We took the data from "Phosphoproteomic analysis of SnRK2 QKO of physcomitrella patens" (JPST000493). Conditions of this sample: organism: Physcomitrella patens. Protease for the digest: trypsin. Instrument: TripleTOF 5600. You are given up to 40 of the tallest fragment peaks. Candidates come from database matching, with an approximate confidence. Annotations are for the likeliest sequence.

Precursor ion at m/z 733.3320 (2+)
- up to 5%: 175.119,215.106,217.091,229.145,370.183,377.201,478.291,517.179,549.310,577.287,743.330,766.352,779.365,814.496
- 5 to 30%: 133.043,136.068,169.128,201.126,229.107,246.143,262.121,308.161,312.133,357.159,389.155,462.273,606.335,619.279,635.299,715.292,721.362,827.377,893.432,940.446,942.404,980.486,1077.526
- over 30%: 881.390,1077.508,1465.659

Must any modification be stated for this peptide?
Yes. What should be reported: carbamidomethylation on C3 and carbamidomethylation on C6.

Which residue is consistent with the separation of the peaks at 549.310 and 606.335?
Between the peaks lies a gap of 57.025, matching glycine (G), for which the residue mass is 57.021.

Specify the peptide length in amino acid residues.
Residue count: 13.

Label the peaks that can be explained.
  175.119 y1 +R
  549.310 y5
  606.335 y6 +G
  721.362 y7 +D
  881.390 y8 +C(+57.02)
  1077.508 y10 +PV
  619.279 y11++ +C(+57.02)
  389.155 b3 +DLC(+57.02)
  201.126 a2
  1465.659 precursor
  357.159 int C(+57.02)PV
  133.043 immonium C(cam)

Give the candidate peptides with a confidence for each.
DLC(+57.02)PVC(+57.02)DGAGFVR (prob. 0.99)

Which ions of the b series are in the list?
b3.

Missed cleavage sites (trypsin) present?
Missed sites: 0.

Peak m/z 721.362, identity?
The ion observed at m/z 721.362 is y7. It represents the last 7 residues (DGAGFVR), charge 1+.